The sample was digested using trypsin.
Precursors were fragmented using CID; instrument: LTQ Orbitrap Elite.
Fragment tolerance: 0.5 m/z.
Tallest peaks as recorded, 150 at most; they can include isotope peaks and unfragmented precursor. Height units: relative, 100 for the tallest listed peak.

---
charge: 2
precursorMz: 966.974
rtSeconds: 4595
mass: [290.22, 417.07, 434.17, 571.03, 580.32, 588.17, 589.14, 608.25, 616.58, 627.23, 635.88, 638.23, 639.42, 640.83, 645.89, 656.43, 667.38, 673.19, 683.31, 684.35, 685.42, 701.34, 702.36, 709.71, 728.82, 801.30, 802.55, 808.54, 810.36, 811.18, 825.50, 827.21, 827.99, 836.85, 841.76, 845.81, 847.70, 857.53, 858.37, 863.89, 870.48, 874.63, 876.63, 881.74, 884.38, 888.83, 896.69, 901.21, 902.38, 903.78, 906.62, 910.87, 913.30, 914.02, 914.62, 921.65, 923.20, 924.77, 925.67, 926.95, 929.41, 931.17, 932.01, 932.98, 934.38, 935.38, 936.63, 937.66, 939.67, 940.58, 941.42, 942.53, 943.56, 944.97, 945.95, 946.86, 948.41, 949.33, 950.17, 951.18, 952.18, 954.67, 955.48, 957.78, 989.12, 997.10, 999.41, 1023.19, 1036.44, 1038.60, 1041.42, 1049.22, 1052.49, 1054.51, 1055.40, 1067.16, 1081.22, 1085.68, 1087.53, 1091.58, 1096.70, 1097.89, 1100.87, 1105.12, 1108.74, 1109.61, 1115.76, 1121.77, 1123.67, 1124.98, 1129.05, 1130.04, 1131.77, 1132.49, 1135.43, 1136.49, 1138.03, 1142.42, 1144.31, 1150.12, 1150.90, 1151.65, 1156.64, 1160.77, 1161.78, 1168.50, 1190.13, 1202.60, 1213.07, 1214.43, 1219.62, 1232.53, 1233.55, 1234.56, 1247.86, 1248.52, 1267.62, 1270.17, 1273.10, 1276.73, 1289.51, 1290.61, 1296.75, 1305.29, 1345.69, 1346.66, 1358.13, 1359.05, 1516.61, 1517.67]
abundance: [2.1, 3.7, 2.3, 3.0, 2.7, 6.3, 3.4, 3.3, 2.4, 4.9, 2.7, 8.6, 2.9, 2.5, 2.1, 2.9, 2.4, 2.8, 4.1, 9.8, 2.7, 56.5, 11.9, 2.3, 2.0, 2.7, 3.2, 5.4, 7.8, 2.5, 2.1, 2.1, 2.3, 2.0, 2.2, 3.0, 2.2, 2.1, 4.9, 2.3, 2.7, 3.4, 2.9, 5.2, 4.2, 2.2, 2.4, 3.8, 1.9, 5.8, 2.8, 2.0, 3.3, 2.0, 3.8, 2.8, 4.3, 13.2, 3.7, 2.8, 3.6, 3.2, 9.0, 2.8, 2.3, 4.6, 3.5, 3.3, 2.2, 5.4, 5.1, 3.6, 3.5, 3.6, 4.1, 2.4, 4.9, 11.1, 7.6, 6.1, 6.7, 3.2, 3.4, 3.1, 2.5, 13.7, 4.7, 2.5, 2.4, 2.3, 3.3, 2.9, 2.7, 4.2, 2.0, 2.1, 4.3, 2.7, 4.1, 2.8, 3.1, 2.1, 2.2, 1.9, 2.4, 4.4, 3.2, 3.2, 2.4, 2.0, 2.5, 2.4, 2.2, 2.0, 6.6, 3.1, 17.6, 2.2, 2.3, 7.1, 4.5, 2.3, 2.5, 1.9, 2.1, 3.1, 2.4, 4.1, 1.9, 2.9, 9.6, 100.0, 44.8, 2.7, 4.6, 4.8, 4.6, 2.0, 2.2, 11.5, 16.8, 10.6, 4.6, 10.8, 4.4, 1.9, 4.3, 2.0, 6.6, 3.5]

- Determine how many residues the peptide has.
  Number of residues: 16.

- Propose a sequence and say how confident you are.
  [+57.0215]-LFVGNLPPDITEEEM[+15.9949]R
Confidence: 0.85

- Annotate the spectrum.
  290.22 a2, 588.17 b5, 683.31 b6-H2O, 684.35 b6-NH3, 685.42 b6-NH3 iso1, 701.34 b6, 702.36 b6 iso1, 810.36 y6, 811.18 y6 iso1, 1135.43 y9, 1136.49 y9 iso1, 1232.53 y10, 1233.55 y10 iso1, 1516.61 y13, 1517.67 y13 iso1

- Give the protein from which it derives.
  Non-POU domain-containing octamer-binding protein (Nono, Q5FVM4), residues 81 to 96.